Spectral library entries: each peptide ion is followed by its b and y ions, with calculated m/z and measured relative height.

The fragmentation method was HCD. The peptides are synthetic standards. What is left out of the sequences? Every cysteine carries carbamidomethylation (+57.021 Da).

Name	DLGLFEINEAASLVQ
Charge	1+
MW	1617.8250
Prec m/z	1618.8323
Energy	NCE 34
mass;RelativeIntensity;label
147.076;50;y1
229.118;220;b2
246.145;30;y2
286.140;999;b3
399.224;639;b4
546.292;340;b5
675.335;759;b6
788.419;250;b7
902.462;60;b8
1031.504;220;b9
1102.542;70;b10

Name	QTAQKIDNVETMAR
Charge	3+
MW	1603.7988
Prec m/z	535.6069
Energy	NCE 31
mass;RelativeIntensity;label
175.119;143;y1
230.114;48;b2
239.626;24;y4++
246.156;107;y2
301.151;71;b3
353.681;12;y6++
377.197;155;y3
429.209;12;b4
478.244;738;y4
557.304;12;b5
588.806;131;y10++
607.287;999;y5
652.835;24;y11++
688.354;190;y12++
706.355;155;y6
738.877;71;y13++
785.415;12;b7
820.398;131;y7
899.458;24;b8
935.425;143;y8
1048.509;71;y9
1176.604;24;y10

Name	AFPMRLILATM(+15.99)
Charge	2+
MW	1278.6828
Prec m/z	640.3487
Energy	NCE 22
mass;RelativeIntensity;label
166.053;200;y1
219.113;100;b2
267.101;310;y2
338.138;210;y3
451.222;160;y4
507.302;20;b9++
531.296;999;y9++
557.826;30;b10++
564.306;20;y5
603.307;10;b5
604.830;20;y10++
716.391;20;b6
829.475;150;b7
942.559;190;b8
1013.596;180;b9
1061.585;190;y9
1114.644;90;b10

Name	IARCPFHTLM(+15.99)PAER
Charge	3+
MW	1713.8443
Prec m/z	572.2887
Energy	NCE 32
mass;RelativeIntensity;label
175.119;559;y1
185.128;90;b2
236.629;70;y4++
299.660;110;b5++
304.162;50;y2
310.147;40;y5++
341.230;150;b3
373.194;50;b6++
375.199;30;y3
441.724;689;b7++
472.251;999;y4
485.742;50;y8++
492.248;679;b8++
501.260;210;b4
548.790;160;b9++
607.803;70;y10++
619.287;240;y5
622.307;170;b10++
732.371;300;y6
745.381;999;b6
801.387;80;y13++
833.419;270;y7
882.440;190;b7
970.477;40;y8
1096.572;50;b9

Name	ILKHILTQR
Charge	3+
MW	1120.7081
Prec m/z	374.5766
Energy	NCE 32
mass;RelativeIntensity;label
175.119;819;y1
227.175;30;b2
303.178;110;y2
384.230;769;y6++
404.225;480;y3
448.277;70;y7++
492.329;80;b4
517.309;999;y4
605.413;60;b5
630.393;979;y5
767.452;639;y6

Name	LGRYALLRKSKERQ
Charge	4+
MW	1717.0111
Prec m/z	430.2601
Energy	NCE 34
mass;RelativeIntensity;label
303.178;30;y2
327.214;20;b3
429.607;30;b11+++
432.220;60;y3
466.275;20;y7++
516.642;30;y12+++
522.817;140;y8++
535.650;999;y13+++
560.315;20;y4
561.314;60;b5
579.359;100;y9++
579.859;60;b10++
614.878;40;y10++
647.347;20;y5
674.398;10;b6
696.410;40;y11++
775.442;20;y6

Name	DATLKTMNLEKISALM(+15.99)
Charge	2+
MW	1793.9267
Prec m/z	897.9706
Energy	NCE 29
mass;RelativeIntensity;label
166.053;999;y1
187.071;160;b2
279.137;739;y2
288.119;699;b3
350.174;140;y3
401.203;160;b4
437.206;320;y4
550.291;160;y5
630.346;230;b6
678.385;230;y6
679.871;190;b12++
697.873;320;y12++
723.387;170;b13++
754.415;340;y13++
758.906;330;b14++
761.386;200;b7
804.939;160;y14++
807.428;320;y7
815.448;380;b15++
875.429;230;b8
988.513;220;b9
1034.555;220;y9
1117.556;300;b10
1165.596;210;y10
1245.651;180;b11
1266.643;440;y11
1358.735;240;b12

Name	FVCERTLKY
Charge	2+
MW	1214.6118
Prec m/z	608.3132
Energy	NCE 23
mass;RelativeIntensity;label
182.081;150;y1
247.144;390;b2
310.176;350;y2
407.175;110;b3
423.260;50;y3
485.245;370;y7++
517.776;879;b8++
534.779;180;y8++
680.409;110;y5
793.366;70;b6
809.452;110;y6
906.450;999;b7
969.482;989;y7
1034.545;150;b8
1068.551;80;y8

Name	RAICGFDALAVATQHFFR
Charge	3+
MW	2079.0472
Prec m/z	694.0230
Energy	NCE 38
mass;RelativeIntensity;label
175.119;180;y1
303.661;50;y4++
322.187;80;y2
341.230;120;b3
353.179;30;b6++
410.692;80;b7++
418.214;40;y6++
446.211;120;b8++
453.733;60;y7++
469.256;160;y3
501.260;130;b4
502.753;20;b9++
503.267;40;y8++
558.282;220;b5
606.315;240;y4
705.350;80;b6
734.373;140;y5
820.377;999;b7
835.421;320;y6
891.414;809;b8
906.458;579;y7
1004.498;210;b9
1005.526;380;y8
1075.535;270;b10
1076.564;440;y9
1174.604;10;b11
1189.648;30;y10

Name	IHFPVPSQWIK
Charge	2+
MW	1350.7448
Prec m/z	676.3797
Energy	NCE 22
mass;RelativeIntensity;label
147.113;30;y1
251.150;609;b2
398.219;809;b3
546.785;10;b9++
551.308;100;y9++
594.340;40;b5
619.838;200;y10++
758.420;120;y6
906.483;10;b8
954.541;999;y8
1092.562;30;b9
1101.609;759;y9
1205.647;20;b10

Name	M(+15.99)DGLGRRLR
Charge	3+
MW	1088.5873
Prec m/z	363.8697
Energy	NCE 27
mass;RelativeIntensity;label
175.119;161;y1
263.070;64;b2
288.203;64;y2
329.217;129;y5++
385.759;97;y6++
401.703;64;b7++
414.270;999;y7++
471.783;676;y8++

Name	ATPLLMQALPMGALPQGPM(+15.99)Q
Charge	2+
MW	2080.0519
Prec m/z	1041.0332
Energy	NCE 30
mass;RelativeIntensity;label
147.076;10;y1
294.112;50;y2
383.229;50;b4
391.165;210;y3
448.186;280;y4
496.313;80;b5
576.245;30;y5
627.353;50;b6
673.297;999;y6
755.412;60;b7
786.381;90;y7
826.449;150;b8
914.440;20;y9
939.533;130;b9
1142.533;200;y11
1255.617;10;y12
1295.685;10;b13

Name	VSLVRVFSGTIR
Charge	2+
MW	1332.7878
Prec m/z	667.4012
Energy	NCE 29
mass;RelativeIntensity;label
175.119;999;y1
187.108;160;b2
288.203;70;y2
300.192;170;b3
389.251;30;y3
399.260;60;b4
446.272;100;y4
468.275;50;y8++
473.279;20;b9++
517.809;50;y9++
523.803;40;b10++
533.304;170;y5
555.361;200;b5
574.351;100;y10++
617.867;70;y11++
654.430;60;b6
680.373;380;y6
779.441;360;y7
801.498;90;b7
888.530;50;b8
945.552;80;b9
1046.599;220;b10
1159.683;330;b11

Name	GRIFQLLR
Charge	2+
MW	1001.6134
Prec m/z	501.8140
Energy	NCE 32
mass;RelativeIntensity;label
175.119;999;y1
214.130;230;b2
288.203;130;y2
301.674;80;b5++
327.214;40;b3
358.216;70;b6++
395.253;30;y6++
401.287;120;y3
474.282;110;b4
529.346;260;y4
602.341;320;b5
676.414;599;y5
715.425;629;b6
789.498;649;y6
828.509;509;b7